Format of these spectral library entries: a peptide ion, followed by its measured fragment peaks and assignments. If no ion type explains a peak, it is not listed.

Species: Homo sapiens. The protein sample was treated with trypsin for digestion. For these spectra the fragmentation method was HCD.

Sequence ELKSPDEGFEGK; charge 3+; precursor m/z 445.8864
102.06	52	a1
120.08	100	imm(F)
129.10	58	y1-H2O
130.09	13	y1-NH3
147.11	24	y1
186.12	11	y2-H2O
204.13	56	y2
215.14	14	a2
315.17	38	y3-H2O
333.18	27	y3
353.22	10	b3-H2O
440.25	62	b4-H2O
480.25	20	y4
537.26	48	y5
648.30	21	y6-H2O
652.33	46	b6-H2O
666.31	28	y6
Match confidence: 99%

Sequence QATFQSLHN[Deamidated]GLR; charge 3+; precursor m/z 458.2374
101.07	19	a1
110.07	80	imm(H)
120.08	100	imm(F)
158.09	14	y1-NH3
172.11	8	a2
173.13	27	int SL-CO
175.12	39	y1
182.09	13	b2-H2O
183.08	8	b2-NH3
201.12	11	int SL
276.13	10	int FQ
284.12	7	b3-NH3
299.16	37	y5++
345.22	65	y3
399.22	7	y7++
443.22	8	y4-NH3
454.24	12	y8-H2O++
454.74	21	y8-NH3++
460.25	64	y4
558.26	10	b5-H2O
597.31	36	y5
645.30	9	b6-H2O
710.39	8	y6
797.43	22	y7
Match confidence: 99%

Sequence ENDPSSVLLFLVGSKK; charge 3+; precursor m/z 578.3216
102.06	22	a1
120.08	100	imm(F)
129.10	78	y1-H2O
130.09	17	y1-NH3
147.11	18	y1
157.10	17	int VG
167.08	6	int PS-H2O
185.09	19	int PS
185.16	18	int VL-CO
187.11	14	int SV
198.12	5	int SK-H2O
199.18	16	int LL-CO
213.16	5	int VL
216.13	15	int SK
226.08	43	b2-H2O
227.17	7	int LL
233.16	20	int LF-CO
254.11	23	int PSS-H2O
261.16	12	int LF
272.12	11	int PSS
275.21	11	y2
300.12	11	int DPS
341.11	11	b3-H2O
362.24	6	y3
371.19	13	int PSSV
374.24	12	int LLF
419.26	41	y4
484.28	7	int PSSVL
518.33	44	y5
631.41	34	y6
729.32	5	b7
778.48	54	y7
891.56	29	y8
1004.65	24	y9
1103.71	5	y10
1190.76	5	y11
Match confidence: 99%